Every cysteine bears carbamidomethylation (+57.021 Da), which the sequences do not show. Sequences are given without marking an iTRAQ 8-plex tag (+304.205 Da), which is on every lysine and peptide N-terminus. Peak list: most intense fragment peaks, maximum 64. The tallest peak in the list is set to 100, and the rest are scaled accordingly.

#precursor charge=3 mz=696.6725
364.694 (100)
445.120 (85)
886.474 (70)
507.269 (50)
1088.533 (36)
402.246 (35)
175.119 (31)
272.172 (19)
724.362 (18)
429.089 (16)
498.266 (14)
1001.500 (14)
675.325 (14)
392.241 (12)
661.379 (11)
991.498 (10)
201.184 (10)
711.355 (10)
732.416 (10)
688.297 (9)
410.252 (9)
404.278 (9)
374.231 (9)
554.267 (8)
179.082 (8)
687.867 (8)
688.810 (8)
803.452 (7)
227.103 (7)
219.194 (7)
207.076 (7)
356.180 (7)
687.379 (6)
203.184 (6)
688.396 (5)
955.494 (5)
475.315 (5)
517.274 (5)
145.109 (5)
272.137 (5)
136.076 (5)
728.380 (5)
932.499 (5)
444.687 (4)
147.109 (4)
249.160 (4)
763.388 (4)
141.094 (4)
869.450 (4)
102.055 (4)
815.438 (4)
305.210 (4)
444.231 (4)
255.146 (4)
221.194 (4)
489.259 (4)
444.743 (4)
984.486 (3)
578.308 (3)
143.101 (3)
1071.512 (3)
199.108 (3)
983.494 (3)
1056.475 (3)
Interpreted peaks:
y1	175.119
y2	272.172
y6	724.362
y4	498.266
b4	661.379
b5	732.416
b1	404.278
b6	803.452
b2	475.315
b7	932.499
imm. E	102.055
tag ion	305.210
y2-NH3	255.146
Rank 1: VAGEAAETDSEPEPEPR
Match confidence: 99%
Molecular formula: C80[13C]7H138N23[15N]O35; Error: -0.2 ppm; Bonds covered: 10 of 16; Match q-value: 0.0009

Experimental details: The biological material was derived from Rattus rattus. Experimental condition: material: INS-1E insulinoma cells; strain: INS-1E. Proteolysis: trypsin. Precursors were fragmented using HCD; instrument: LTQ Orbitrap Velos.